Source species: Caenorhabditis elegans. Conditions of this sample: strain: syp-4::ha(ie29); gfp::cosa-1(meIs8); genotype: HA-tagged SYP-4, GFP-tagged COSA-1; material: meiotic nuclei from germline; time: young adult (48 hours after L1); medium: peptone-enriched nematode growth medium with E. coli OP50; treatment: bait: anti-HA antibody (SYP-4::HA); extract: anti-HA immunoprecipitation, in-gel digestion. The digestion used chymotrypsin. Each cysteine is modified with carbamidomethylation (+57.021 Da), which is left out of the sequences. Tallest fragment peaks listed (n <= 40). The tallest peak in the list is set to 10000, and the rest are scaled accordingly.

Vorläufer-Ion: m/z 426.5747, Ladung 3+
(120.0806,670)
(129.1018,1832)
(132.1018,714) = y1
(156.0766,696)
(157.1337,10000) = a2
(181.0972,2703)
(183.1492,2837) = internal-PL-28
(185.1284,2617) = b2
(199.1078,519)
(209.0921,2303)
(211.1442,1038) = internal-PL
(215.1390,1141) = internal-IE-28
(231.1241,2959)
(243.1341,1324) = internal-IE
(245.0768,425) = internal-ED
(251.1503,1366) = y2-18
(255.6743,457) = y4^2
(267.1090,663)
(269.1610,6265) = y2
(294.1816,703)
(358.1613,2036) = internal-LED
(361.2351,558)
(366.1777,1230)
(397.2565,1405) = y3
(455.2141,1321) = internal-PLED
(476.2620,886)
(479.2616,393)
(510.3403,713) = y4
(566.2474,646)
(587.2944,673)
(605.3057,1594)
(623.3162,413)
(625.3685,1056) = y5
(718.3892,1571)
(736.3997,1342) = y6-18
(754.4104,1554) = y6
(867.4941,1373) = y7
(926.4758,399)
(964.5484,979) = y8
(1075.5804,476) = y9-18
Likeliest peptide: AIEPLEDIKHL (99%)
PTMs: none
Monoisotopic mass: 1276.7027 Da
Precursor mass error: -0.3 ppm
Matched intensity: 65%
Bond coverage: 9 of 10
Organism: Caenorhabditis elegans
Observed mass: 1276.702 Da
Order not shown by the fragments: A1-I2